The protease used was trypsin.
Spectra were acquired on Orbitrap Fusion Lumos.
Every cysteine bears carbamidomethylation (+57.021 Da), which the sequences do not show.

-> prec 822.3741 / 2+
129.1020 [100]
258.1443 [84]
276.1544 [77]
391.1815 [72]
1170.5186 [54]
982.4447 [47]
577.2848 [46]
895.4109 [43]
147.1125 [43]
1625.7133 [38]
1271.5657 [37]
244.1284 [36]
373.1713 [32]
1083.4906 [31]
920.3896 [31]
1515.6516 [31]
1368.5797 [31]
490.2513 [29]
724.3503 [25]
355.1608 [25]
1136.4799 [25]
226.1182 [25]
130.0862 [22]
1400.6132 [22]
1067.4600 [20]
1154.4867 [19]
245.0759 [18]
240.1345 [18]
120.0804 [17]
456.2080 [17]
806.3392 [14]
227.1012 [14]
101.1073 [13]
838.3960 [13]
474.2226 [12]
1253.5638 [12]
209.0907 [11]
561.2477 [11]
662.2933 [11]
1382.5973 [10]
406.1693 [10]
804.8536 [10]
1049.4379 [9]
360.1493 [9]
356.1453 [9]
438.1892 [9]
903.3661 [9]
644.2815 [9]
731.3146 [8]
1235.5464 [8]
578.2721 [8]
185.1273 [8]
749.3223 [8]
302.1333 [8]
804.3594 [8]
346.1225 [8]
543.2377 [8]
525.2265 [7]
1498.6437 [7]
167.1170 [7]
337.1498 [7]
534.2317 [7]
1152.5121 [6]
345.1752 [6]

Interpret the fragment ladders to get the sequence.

The uncharged mass of the precursor at m/z 822.3741 (2+) is 1642.734 Da.

y series from the C-terminal end, starting value H2O + H+ (19.018):
y1 147.1125: +128.0947 = K
y2 276.1544: +129.0419 = E
y3 391.1815: +115.0271 = D
y4 490.2513: +99.0698 = V
y5 577.2848: +87.0335 = S
y6 724.3503: +147.0655 = F
y7 838.3960: +114.0457 = N
y8 895.4109: +57.0149 = G
y9 982.4447: +87.0338 = S
y10 1083.4906: +101.0459 = T
y11 1170.5186: +87.0280 = S
y12 1271.5657: +101.0471 = T
y13 1400.6132: +129.0475 = E
y14 1515.6516: +115.0384 = D
Gap from the last y ion to MH+: 128.09 = K

Here is the b series, read from the N-terminus and starting from a proton (1.007):
b2 244.1284: +243.1211 = a gap that may be D + K, or R + S (this step gives no order)
b3 373.1713: +129.0429 = E
b4 474.2226: +101.0513 = T
b5 561.2477: +87.0251 = S
b6 662.2933: +101.0456 = T
b7 749.3223: +87.0290 = S
b8 806.3392: +57.0169 = G
b9 920.3896: +114.0504 = N
b10 1067.4600: +147.0704 = F
b11 1154.4867: +87.0267 = S
b12 1253.5638: +99.0771 = V
b13 1368.5797: +115.0159 = D
From: last b ion; to: whole peptide (MH+ - H2O); difference: 257.15 = a gap that may be E + K, or R + T (this step gives no order)

The matched peptide reads KDETSTSGNFSVDEK and has a calculated mass of 1642.732 Da.

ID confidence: 0.99
Interpreted peaks: y1 = 147.1125; y2 = 276.1544; y3 = 391.1815; y4 = 490.2513; y5 = 577.2848; y6 = 724.3503; y7 = 838.3960; y8 = 895.4109; y9 = 982.4447; y10 = 1083.4906; y11 = 1170.5186; y12 = 1271.5657; y13 = 1400.6132; y14 = 1515.6516; b2 = 244.1284; b3 = 373.1713; b4 = 474.2226; b5 = 561.2477; b6 = 662.2933; b7 = 749.3223; b8 = 806.3392; b9 = 920.3896; b10 = 1067.4600; b10++ = 534.2317; b11 = 1154.4867; b12 = 1253.5638; b13 = 1368.5797; y1-H2O = 129.1020; y1-NH3 = 130.0862; y2-H2O = 258.1443; y11-H2O = 1152.5121; y13-H2O = 1382.5973; b2-H2O = 226.1182; b2-NH3 = 227.1012; b3-H2O = 355.1608; b3-NH3 = 356.1453; b4-H2O = 456.2080; b5-H2O = 543.2377; b6-H2O = 644.2815; b7-H2O = 731.3146; b9-NH3 = 903.3661; b10-H2O = 1049.4379; b10-H2O++ = 525.2265; b11-H2O = 1136.4799; b12-H2O = 1235.5464; a1 = 101.1073; a3 = 345.1752; DE internal = 245.0759; SVD internal = 302.1333; DET internal = 346.1225; TSGN internal = 360.1493; SGNF internal = 406.1693; imm(F) = 120.0804